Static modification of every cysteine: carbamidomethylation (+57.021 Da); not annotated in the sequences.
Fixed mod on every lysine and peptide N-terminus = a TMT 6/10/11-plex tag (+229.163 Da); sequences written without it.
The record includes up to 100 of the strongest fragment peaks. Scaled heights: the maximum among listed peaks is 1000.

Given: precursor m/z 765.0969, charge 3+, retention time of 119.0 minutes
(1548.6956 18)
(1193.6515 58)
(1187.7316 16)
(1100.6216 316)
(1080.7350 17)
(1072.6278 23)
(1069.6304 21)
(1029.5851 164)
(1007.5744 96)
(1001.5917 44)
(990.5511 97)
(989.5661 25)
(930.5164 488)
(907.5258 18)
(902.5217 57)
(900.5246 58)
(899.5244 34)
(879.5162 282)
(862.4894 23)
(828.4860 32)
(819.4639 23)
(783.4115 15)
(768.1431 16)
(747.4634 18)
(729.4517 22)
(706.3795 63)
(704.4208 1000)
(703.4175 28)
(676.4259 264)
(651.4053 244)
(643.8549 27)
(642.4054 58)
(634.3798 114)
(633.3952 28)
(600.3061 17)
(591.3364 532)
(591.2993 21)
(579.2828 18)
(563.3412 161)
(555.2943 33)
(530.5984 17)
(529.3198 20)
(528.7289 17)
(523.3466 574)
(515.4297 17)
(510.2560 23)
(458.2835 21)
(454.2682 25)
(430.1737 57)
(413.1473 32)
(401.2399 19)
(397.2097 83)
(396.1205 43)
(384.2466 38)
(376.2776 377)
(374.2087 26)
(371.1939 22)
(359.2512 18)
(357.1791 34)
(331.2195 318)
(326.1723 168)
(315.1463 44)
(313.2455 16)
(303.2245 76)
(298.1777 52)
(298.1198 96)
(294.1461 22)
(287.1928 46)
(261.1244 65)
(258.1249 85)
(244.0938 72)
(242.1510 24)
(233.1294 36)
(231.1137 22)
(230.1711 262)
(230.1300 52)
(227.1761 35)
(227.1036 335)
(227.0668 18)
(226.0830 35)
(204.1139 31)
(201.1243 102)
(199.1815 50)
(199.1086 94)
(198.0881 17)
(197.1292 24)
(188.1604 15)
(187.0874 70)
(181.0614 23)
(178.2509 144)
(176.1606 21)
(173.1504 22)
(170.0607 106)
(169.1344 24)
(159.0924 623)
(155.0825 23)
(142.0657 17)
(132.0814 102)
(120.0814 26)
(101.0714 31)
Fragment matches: 376.2776 -> y1 +K, 523.3466 -> y2 +F, 651.4053 -> y3 +Q, 879.5162 -> y5 +DL, 1007.5744 -> y6 +Q, 1193.6515 -> y7 +W, 331.2195 -> b1 +T, 591.3364 -> b3 +PY, 704.4208 -> b4 +I, 930.5164 -> b6 +PE, 1029.5851 -> b7 +V, 1100.6216 -> b8 +A, 359.2512 -> y1-NH3, 633.3952 -> y3-H2O, 634.3798 -> y3-NH3, 747.4634 -> y4-NH3, 862.4894 -> y5-NH3, 989.5661 -> y6-H2O, 990.5511 -> y6-NH3, 303.2245 -> a1, 563.3412 -> a3, 676.4259 -> a4, 902.5217 -> a6, 1001.5917 -> a7, 1072.6278 -> a8, 199.1086 -> internal-PE-CO, 227.1036 -> internal-PE, 230.1300 -> internal-AW-CO, 233.1294 -> internal-PY-CO, 242.1510 -> internal-LQ, 244.0938 -> internal-QD, 258.1249 -> internal-AW, 261.1244 -> internal-PY, 315.1463 -> internal-WQ, 326.1723 -> internal-PEV, 357.1791 -> internal-QDL, 374.2087 -> internal-PYI, 397.2097 -> internal-PEVA, 430.1737 -> internal-WQD, 600.3061 -> internal-PYIPE, 101.0714 -> imm(Q), 120.0814 -> imm(F), 159.0924 -> imm(W), 230.1711 -> intact tag
Proposed peptide: TPYIPEVAWQDLQFK
Certainty: 99%
Could also be: none
Modifications: only the fixed ones; Formula: C104[13C]8H167N21[15N]2O28; Calculated mass: 2292.2560 Da; Error: +5.6 ppm; Explained intensity: 79%; Source protein: Trimethylamine-N-oxide reductase (Cytochrome c) (Dhaf_4918, B8G0H6); Residues: 496-510; Observed mass: 2292.269 Da; Order not fixed by the main ion series: P2-Y3, P5-E6, D11-L12

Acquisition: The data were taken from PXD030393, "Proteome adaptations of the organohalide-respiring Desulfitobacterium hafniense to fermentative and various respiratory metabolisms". Organism: Desulfitobacterium hafniense DCB-2. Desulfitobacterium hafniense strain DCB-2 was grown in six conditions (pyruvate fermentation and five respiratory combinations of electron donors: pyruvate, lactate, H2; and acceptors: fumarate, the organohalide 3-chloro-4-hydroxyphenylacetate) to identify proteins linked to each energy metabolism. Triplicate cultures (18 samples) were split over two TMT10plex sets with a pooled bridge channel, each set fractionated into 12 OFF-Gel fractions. Sample conditions: strain: DCB-2; material: cells; extract: OFF-Gel peptide fraction; fraction: 02. The protease here was trypsin. MS/MS on Orbitrap Fusion Lumos, fragmentation by HCD.